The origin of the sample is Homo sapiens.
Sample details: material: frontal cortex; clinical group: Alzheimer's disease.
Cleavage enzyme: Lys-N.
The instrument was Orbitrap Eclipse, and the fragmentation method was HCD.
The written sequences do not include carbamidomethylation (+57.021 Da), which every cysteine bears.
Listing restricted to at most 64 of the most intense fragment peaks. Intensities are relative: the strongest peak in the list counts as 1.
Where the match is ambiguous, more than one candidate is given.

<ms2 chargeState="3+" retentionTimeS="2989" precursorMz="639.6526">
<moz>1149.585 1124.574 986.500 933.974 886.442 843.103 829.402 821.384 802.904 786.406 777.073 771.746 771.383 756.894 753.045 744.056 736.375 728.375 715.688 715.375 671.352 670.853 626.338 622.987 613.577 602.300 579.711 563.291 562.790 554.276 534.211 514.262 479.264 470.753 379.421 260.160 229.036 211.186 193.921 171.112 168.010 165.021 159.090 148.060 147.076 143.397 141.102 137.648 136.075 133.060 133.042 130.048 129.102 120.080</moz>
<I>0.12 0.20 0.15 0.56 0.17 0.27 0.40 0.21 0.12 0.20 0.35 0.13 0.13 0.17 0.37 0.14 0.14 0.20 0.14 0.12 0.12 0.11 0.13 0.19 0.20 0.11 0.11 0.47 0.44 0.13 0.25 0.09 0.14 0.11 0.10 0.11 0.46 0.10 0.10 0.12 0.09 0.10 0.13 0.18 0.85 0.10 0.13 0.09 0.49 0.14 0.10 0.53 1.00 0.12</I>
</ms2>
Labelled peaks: 147.076 y1 +Q | 260.160 y2 +L | 1124.574 b10 | 562.790 b10²⁺ | 728.375 b13²⁺ +PFS | 829.402 b15²⁺ +SD | 130.048 y1-NH3 | 120.080 b2-H2O²⁺ | 554.276 b10-NH3²⁺ | 563.291 b10²⁺ 13C
Candidate sequences:
1. KQRTNPSPTNPFSSDLQ, probability 90%
PTMs: none | Error: -1.5 ppm | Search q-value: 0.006 | Taxon: Homo sapiens